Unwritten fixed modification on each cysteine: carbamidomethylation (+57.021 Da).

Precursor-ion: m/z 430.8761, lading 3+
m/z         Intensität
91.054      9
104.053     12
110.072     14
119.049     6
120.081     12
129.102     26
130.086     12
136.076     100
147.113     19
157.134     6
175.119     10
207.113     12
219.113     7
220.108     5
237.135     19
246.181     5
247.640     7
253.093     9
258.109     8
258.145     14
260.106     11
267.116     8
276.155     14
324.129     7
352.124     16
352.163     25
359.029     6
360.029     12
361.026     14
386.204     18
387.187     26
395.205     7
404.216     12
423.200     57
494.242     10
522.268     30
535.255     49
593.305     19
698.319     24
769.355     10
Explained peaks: 104.053 immonium M, 110.072 immonium H, 129.102 y1-H2O, 130.086 y1-NH3, 136.076 immonium Y, 147.113 y1, 237.135 b2, 253.093 internal HD, 258.109 internal QE, 258.145 y2-H2O, 260.106 internal MQ, 276.155 y2, 324.129 internal HDA, 352.163 b3, 386.204 y3-H2O, 387.187 y3-NH3, 395.205 a4, 404.216 y3, 423.200 b4, 522.268 b5, 535.255 y4, 593.305 b6, 698.319 y5, 769.355 y6
Peptide: VHDAVAYMQEK
Reliability: secure, 99%
Modified residues: none
Calculated monoisotopic mass: 1289.6074 Da
Mass error: -0.7 ppm
Explained intensity: 79%
Organism: Segatella baroniae
Observed mass: 1289.606 Da
Order not shown by the fragments: V1-H2

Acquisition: The sample derives from Segatella baroniae B14. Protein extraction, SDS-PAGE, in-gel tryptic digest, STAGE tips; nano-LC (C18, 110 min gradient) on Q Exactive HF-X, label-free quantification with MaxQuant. Sample conditions: strain: B14; material: cells; medium: M2-B. The digesting enzyme was trypsin. Fragmented by HCD.